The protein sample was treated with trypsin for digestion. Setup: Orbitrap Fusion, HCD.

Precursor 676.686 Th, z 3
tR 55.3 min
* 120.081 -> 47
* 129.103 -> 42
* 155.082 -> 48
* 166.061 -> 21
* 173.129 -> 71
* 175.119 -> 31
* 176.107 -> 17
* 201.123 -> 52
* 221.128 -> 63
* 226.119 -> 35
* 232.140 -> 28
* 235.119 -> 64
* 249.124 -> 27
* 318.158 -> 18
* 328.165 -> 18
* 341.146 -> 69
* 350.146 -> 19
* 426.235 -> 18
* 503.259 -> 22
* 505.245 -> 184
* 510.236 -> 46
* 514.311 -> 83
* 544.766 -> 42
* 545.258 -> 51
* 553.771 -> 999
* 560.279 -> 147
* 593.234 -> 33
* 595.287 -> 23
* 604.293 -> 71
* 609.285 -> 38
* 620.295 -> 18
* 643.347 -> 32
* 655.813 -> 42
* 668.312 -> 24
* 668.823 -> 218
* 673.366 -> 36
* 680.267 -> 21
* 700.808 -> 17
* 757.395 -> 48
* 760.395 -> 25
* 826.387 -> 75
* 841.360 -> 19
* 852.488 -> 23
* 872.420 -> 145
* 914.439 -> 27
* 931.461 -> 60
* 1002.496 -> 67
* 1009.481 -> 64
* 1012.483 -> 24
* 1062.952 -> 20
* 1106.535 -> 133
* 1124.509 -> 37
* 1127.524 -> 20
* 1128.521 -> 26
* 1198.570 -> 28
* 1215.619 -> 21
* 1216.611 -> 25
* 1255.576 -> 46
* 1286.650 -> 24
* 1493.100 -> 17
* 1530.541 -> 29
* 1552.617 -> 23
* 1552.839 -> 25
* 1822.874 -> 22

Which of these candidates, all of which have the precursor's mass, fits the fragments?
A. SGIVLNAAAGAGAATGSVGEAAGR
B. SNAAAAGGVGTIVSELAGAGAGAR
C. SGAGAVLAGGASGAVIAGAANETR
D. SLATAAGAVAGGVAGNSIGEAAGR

Answer D: SLATAAGAVAGGVAGNSIGEAAGR. The number of matched b and y ions is 4 for A, 1 for B, 2 for C and 13 for D.

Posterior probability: 0.99
Fragment matches: a2 (173.129) | y1 (175.119) | b2 (201.123) | y2 (232.140) | b5-H2O (426.235) | y5 (503.259) | y6 (560.279) | b8 (643.347) | y7 (673.366) | y18++ (757.395) | y8 (760.395) | y10-NH3 (914.439) | y10 (931.461) | y11 (1002.496) | y14-NH3 (1198.570) | y14 (1215.619) | y14 M+1 (1216.611) | y15 (1286.650)